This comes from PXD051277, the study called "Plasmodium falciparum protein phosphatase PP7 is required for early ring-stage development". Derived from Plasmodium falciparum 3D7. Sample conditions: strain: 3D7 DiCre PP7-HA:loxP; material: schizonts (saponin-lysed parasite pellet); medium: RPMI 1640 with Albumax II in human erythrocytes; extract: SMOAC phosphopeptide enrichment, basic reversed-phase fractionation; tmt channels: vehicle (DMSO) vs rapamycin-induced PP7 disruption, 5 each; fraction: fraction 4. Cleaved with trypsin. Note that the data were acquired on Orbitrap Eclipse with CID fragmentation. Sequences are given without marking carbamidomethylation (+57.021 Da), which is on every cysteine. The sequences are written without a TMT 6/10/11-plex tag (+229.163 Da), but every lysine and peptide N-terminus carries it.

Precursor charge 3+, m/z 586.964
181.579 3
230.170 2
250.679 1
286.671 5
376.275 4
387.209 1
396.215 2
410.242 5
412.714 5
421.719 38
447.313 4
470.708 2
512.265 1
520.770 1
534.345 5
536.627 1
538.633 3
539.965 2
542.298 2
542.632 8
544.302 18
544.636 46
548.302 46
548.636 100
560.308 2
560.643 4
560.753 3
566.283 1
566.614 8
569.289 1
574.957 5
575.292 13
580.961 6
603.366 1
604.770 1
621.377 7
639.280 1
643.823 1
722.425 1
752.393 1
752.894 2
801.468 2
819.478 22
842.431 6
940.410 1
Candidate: ARDGGSS(+79.97)PTSSAK
Probability: 98%
Modifications: phosphorylation on S7
Elemental formula: C63[13C]8H122N19[15N]2O28P
Calculated monoisotopic mass: 1757.8715 Da
Backbone bonds with an ion: 8 of 12
Protein's organism: Plasmodium falciparum
Neutral mass: 1757.870 Da
Ions assigned:
230.170	whole tag
286.671	b(3)^2
376.275	y(1)
387.209	b(6)^2
410.242	y(6)^2
421.719	b(7)-H3PO4^2
447.313	y(2)
470.708	b(7)^2
520.770	b(9)-H3PO4^2
534.345	y(3)
560.753	b(9)-H2O^2
580.961	parent-H2O^3
603.366	y(4)-H2O
621.377	y(4)
722.425	y(5)
801.468	y(6)-H2O
819.478	y(6)
842.431	b(7)-H3PO4
940.410	b(7)